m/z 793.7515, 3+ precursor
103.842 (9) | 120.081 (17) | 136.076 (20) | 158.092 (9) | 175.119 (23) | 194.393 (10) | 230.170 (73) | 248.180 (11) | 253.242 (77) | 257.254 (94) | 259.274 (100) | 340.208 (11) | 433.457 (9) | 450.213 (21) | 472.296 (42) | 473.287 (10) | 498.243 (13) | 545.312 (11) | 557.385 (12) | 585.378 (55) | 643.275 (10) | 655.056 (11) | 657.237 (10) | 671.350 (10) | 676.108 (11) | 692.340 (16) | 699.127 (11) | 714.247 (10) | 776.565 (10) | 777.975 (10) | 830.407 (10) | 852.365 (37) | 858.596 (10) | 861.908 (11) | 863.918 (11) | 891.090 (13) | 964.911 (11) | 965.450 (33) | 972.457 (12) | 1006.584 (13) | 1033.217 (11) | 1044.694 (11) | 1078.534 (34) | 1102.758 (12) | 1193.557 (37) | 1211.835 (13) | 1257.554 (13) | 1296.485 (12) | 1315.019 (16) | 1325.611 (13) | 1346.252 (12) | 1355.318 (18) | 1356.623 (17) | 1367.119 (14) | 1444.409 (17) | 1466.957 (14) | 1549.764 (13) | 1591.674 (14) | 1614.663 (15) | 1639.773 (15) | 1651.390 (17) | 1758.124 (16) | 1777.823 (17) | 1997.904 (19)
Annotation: 136.08 imm Y, 158.09 y1-NH3, 175.12 y1, 230.17 whole tag, 450.21 y4, 472.30 b2, 557.39 a3, 585.38 b3, 692.34 y6, 852.37 y7, 965.45 y8, 1006.58 b7-NH3, 1078.53 y9, 1193.56 y10, 1356.62 y11, 1777.82 y15-NH3
Proposed peptides:
* (tmt)-IEIPANRYDLLC(cam)IEGMSR [0.99]
Modifications: a TMT 6/10/11-plex tag on the N-terminus and carbamidomethylation on C12; Chemical formula: C100[13C]4H172N27[15N]O31S2; Monoisotopic mass: 2378.2289 Da; Precursor mass error: +1.6 ppm; Protein: Phenylalanyl-tRNA synthetase beta chain (MGAL_10B005185, A0A8B6HDM8); Location: 55-72; Neutral mass: 2378.233 Da; Stretches of unproven order: I1-E2, P4-R7, I13-E14, G15-S17

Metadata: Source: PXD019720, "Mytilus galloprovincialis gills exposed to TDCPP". The sample comes from Mytilus galloprovincialis. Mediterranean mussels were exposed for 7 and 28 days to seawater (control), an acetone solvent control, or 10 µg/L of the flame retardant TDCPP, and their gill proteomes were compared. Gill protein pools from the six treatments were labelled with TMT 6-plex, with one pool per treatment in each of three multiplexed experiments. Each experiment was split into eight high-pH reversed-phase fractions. Recorded for this sample: run type: fraction series; material: gills; mixed conditions: control, solvent control (acetone) and TDCPP 10 µg/L at 7 and 28 days; extract: high pH reversed-phase peptide fraction; fraction: fraction 8. Proteins were subjected to digestion with trypsin. Mass spectrometer: LTQ Orbitrap Elite.